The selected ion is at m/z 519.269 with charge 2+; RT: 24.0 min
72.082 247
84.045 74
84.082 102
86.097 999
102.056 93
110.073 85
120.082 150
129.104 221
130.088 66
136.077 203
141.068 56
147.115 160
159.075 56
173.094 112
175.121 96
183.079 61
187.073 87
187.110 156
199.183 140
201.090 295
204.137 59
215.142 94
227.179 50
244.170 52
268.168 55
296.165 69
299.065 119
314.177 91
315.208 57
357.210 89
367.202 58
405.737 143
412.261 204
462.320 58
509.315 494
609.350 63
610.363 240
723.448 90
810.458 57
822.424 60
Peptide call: ADEIEIYGK - 45%
Precursor neutral mass: 1036.523 Da
Labelled peaks:
* 86.10 = immonium L/I
* 129.10 = y1-H2O
* 136.08 = immonium Y
* 147.12 = y1
* 187.11 = y2-NH3
* 84.08 = immonium K-NH3
* 102.06 = immonium E
* 187.07 = b2
* 84.05 = immonium E-H2O
* 296.17 = y5-H2O^2
* 130.09 = y1-NH3
* 204.14 = y2
* 367.20 = y3
* 159.08 = a2

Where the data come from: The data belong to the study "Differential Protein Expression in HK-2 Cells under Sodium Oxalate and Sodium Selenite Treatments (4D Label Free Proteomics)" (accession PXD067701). Taxonomy: Homo sapiens. Recorded for this sample: strain: HK-2; material: cells. Enzyme used for proteolysis: trypsin. Measured on Q Exactive (HCD).